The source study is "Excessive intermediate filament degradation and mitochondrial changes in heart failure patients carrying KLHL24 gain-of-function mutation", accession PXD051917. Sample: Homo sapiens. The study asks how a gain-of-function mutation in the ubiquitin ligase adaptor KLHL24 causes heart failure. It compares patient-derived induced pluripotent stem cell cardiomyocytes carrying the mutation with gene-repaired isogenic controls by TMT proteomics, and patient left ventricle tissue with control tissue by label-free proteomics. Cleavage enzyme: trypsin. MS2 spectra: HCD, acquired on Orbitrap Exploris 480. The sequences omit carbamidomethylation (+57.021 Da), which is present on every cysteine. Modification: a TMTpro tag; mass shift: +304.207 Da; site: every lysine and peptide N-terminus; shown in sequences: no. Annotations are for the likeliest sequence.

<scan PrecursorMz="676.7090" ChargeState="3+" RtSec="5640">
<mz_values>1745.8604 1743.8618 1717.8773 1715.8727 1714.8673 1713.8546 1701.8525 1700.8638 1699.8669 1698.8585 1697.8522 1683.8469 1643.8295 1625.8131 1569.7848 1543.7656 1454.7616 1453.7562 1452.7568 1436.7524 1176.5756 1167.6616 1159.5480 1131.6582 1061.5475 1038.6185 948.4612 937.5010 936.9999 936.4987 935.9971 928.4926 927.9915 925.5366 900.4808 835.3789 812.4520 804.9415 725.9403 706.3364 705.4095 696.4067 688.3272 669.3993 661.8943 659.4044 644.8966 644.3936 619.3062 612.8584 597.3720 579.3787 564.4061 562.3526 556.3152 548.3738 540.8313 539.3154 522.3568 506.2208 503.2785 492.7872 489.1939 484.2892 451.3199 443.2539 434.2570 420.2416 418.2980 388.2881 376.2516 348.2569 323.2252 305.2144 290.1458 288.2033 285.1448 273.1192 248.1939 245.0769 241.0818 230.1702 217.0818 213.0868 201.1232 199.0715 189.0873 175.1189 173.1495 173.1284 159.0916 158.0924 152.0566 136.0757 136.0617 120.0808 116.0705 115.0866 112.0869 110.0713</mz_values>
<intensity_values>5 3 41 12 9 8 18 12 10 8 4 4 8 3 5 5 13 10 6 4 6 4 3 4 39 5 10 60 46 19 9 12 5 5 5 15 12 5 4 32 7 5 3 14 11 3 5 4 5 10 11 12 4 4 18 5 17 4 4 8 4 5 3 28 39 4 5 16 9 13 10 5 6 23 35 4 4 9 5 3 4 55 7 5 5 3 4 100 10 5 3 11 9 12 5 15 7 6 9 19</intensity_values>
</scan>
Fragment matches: y1 +R = 175.1189 | y2 +D = 290.1458 | y4 +SE = 506.2208 | y5 +L = 619.3062 | y6 +S = 706.3364 | y7 +E = 835.3789 | y8 +I = 948.4612 | y9 +L = 1061.5475 | y10 +D = 1176.5756 | y11^2 +K = 804.9415 | b1 +D = 420.2416 | b3^2 +KD = 484.2892 | b4^2 +L = 540.8313 | b5^2 +I = 597.3720 | b6^2 +E = 661.8943 | b7^2 +S = 705.4095 | y1-NH3 = 158.0924 | y2-NH3 = 273.1192 | y4-NH3 = 489.1939 | y6-H2O = 688.3272 | y10-NH3 = 1159.5480 | b7-H2O^2 = 696.4067 | R-NH3 immonium = 112.0869 | tag ion = 305.2144
Top candidate: DKDLIESLSEDR
Reliability: 99%
Alternative assignments: n/a
Modified residues: only the fixed ones
Chemical formula: C74[13C]14H148N18[15N]4O31
Explained intensity: 35%
Cleavages seen: 10 of 11